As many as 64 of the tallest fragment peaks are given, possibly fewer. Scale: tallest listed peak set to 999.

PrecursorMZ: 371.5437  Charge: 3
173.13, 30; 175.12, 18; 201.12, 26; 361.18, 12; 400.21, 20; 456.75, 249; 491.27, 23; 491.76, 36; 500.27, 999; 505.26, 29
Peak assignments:
175.12,y1 +R
361.18,y3 +AD
400.21,y7(2+)
456.75,y8(2+) +L
500.27,y9(2+) +S
201.12,b2 +IS
491.27,y9-H2O(2+)
491.76,y9-NH3(2+)
173.13,a2
Putative IDs:
#1 ISLRGPQADR (0.99)
Calculated mass: 1111.6098 Da
Matched intensity: 98%
Precursor neutral mass: 1111.609 Da
Stretches of unproven order: R4-Q7, A8-D9

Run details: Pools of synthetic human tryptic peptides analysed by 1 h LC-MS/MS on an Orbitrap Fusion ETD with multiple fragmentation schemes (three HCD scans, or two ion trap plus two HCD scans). Sample details: run type: standard. Frag. method: HCD. These are synthetic peptides, not a digest.